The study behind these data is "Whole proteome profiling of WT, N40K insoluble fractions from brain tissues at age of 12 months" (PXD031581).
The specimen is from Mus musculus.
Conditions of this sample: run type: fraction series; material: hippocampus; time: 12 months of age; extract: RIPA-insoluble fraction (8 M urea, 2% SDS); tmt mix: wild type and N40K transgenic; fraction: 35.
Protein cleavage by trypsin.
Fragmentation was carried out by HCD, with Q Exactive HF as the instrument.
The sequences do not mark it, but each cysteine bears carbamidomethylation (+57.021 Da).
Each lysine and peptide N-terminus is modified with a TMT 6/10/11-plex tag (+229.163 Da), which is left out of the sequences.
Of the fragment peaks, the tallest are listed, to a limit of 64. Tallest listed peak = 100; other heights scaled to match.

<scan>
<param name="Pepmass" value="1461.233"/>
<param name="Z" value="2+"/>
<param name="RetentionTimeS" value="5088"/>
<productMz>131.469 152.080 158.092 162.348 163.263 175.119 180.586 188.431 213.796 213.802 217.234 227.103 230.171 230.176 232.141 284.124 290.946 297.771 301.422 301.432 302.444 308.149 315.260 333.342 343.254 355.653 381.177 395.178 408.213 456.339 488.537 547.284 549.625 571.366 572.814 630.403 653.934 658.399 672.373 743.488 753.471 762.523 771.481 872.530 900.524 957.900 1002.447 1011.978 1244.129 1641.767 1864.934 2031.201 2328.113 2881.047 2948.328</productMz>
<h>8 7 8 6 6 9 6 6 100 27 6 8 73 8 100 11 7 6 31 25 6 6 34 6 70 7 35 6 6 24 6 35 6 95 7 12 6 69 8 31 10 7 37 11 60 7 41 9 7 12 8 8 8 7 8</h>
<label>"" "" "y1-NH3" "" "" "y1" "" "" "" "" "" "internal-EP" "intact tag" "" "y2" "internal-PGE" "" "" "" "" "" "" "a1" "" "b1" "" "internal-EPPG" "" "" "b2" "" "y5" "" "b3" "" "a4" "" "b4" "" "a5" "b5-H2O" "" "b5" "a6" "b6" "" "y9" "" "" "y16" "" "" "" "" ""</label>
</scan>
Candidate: LLDSLEPPGEPGPSTSIPENDTVDGR
Reliability: 90%
Modifications: only the fixed ones; Formula: C122[13C]4H202N31[15N]O47; Calculated mass: 2920.4505 Da; Matched intensity: 67%; Bond coverage: 11 of 25; Species: Mus musculus; Measured neutral mass: 2920.451 Da